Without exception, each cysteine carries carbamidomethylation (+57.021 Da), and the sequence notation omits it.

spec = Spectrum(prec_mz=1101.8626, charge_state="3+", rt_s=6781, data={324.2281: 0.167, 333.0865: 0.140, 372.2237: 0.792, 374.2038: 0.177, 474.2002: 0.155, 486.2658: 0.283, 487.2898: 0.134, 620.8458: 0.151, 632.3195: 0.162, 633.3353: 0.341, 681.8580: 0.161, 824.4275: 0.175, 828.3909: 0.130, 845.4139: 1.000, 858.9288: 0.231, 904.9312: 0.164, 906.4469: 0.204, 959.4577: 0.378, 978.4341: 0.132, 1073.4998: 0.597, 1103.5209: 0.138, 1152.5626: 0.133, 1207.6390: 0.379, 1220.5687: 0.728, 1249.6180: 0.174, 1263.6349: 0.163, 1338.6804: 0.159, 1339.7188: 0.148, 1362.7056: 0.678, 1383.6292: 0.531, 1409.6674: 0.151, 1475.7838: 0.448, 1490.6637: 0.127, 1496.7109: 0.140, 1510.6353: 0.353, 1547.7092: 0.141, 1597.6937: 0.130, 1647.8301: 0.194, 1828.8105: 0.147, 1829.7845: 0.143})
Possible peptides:
  LPIYTEAGRDFVIGDCLYFNNPDFNPQK [firm, 99%]
Modifications: only the fixed ones | Elemental formula: C151H219N37O45S | Calculated mass: 3302.5706 Da | Precursor mass error: -1.4 ppm | Explained intensity: 73% | Cleavages seen: 15 of 27 | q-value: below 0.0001 | Protein match: Protein-glutamine gamma-glutamyltransferase (tgl, A0ABN3ZEE8) | Species: Bacillus atrophaeus | Precursor neutral mass: 3302.566 Da
Annotated peaks: y3 372.2237, y4 486.2658, y5 633.3353, y7 845.4139, y8 959.4577, y9 1073.4998, y10 1220.5687, y11 1383.6292, y12 1496.7109, y15 1828.8105, b3 324.2281, b4 487.2898, b11 1263.6349, b11²⁺ 632.3195, b12 1362.7056, b12²⁺ 681.8580, b13 1475.7838, b15 1647.8301, b15²⁺ 824.4275, b24²⁺ 1409.6674, y7-NH3 828.3909, GDC internal 333.0865, PIY internal 374.2038, NPDF internal 474.2002

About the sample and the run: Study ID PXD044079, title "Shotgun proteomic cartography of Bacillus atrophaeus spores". This sample is of Bacillus atrophaeus ATCC 9372 origin. The enzyme used for digestion was trypsin. The peptides were measured on Q Exactive HF.